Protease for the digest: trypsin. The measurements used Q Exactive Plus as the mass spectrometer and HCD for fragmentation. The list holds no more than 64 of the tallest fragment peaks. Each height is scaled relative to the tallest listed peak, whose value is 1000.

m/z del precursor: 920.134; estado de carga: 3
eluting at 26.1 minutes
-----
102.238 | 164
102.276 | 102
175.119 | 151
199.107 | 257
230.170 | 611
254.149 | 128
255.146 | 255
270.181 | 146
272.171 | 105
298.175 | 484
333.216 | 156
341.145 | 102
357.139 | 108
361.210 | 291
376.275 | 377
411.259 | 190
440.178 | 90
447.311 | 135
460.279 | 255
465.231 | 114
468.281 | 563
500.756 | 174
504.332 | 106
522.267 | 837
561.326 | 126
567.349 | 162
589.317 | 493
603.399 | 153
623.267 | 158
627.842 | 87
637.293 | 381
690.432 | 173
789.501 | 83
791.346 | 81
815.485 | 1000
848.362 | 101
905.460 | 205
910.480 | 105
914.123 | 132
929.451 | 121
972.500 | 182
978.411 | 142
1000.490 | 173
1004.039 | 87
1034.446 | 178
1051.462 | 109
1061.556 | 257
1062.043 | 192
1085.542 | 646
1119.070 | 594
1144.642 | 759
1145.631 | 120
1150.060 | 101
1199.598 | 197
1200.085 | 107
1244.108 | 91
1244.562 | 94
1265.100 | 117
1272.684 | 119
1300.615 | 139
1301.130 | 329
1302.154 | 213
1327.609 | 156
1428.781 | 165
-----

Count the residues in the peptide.
22 residues in total.

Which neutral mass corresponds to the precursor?
2757.380 Da, i.e. (m/z − 1.00728) × 3.

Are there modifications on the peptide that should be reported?
Yes, a TMT 6/10/11-plex tag on the N-terminus.

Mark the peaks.
| m/z | ion |
|---|---|
| 175.119 | y1 +R |
| 272.171 | y2 +P |
| 522.267 | y4 +YS |
| 637.293 | y5 +D |
| 978.411 | y8 +PED |
| 972.500 | y17++ |
| 1085.542 | y19++ +PE |
| 1150.060 | y20++ +E |
| 1199.598 | y21++ +V |
| 361.210 | b1 +[+229.1629]-M |
| 460.279 | b2 +V |
| 589.317 | b3 +E |
| 929.451 | b6 +PEN |
| 1000.490 | b7 +A |
| 1004.039 | b16++ |
| 1061.556 | b17++ +D |
| 1119.070 | b18++ +D |
| 1244.108 | b20++ +YS |
| 255.146 | y2-NH3 |
| 1327.609 | y11-NH3 |
| 333.216 | a1 |
| 561.326 | a3 |
| 914.123 | parent-H2O+++ |
| 199.107 | internal TP |
| 298.175 | internal VTP |
| 341.145 | internal PEN |
| 411.259 | internal VTPL |
| 230.170 | cleaved tag |

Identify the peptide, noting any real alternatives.
  [+229.1629]-MVEPENAITVTPLRPEDDYSPR (prob. 99%)

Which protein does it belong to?
Protein scribble homolog (SCRIB, A0A8V0XTC7), residues 804 to 825.

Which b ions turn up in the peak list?
b1, b2, b3, b6, b7, b16, b17, b18 and b20.

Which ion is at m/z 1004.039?
mz=1004.039; ion=b16++; description=the first 16 residues (MVEPENAITVTPLRPE), charge 2+